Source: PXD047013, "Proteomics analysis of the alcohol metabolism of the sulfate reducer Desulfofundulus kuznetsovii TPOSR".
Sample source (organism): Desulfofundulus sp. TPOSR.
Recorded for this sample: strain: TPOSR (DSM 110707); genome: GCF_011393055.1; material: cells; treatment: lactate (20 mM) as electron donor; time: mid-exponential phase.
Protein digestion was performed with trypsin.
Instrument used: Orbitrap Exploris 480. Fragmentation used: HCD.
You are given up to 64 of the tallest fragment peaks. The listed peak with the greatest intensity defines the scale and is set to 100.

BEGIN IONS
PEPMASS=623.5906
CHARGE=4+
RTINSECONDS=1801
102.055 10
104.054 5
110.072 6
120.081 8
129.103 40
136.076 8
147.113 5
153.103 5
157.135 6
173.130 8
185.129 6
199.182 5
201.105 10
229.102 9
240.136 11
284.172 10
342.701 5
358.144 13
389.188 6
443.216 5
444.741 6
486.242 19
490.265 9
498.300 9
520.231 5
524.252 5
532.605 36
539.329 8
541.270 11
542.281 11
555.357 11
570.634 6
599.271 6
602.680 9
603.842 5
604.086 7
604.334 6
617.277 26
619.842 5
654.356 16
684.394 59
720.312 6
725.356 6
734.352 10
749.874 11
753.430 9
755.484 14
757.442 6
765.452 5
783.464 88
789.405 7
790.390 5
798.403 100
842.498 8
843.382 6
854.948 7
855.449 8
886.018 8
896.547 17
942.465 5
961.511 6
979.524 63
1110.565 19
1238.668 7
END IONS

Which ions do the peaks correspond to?
147.113 (y1 +K) | 284.172 (y2 +H) | 541.270 (y4 +QE) | 654.356 (y5 +I) | 753.430 (y6 +V) | 979.524 (y8 +PE) | 490.265 (y8^2) | 1110.565 (y9 +M) | 1238.668 (y10 +K) | 619.842 (y10^2) | 749.874 (y12^2 +ME) | 798.403 (y13^2 +P) | 532.605 (y13^3) | 854.948 (y14^2 +L) | 555.357 (b5) | 684.394 (b6 +E) | 342.701 (b6^2) | 783.464 (b7 +V) | 896.547 (b8 +L) | 129.103 (y1-18) | 524.252 (y4-17) | 961.511 (y8-18) | 789.405 (y13-18^2) | 765.452 (b7-18) | 157.135 (internal IA-28) | 185.129 (internal IA) | 201.105 (internal PM-28) | 229.102 (internal PM) | 358.144 (internal PME) | 389.188 (internal MEK) | 443.216 (internal AELE) | 486.242 (internal PMEK) | 520.231 (internal MEKM) | 617.277 (internal PMEKM) | 102.055 (Imm-E) | 104.054 (Imm-M) | 110.072 (Imm-H) | 855.449 (y14^2 13C)

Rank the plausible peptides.
KIAELEVLPMEKMPEVIQEHK - 99%

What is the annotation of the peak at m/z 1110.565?
The signal at m/z 1110.565 corresponds to y9, namely the last 9 residues (MPEVIQEHK), charge 1+.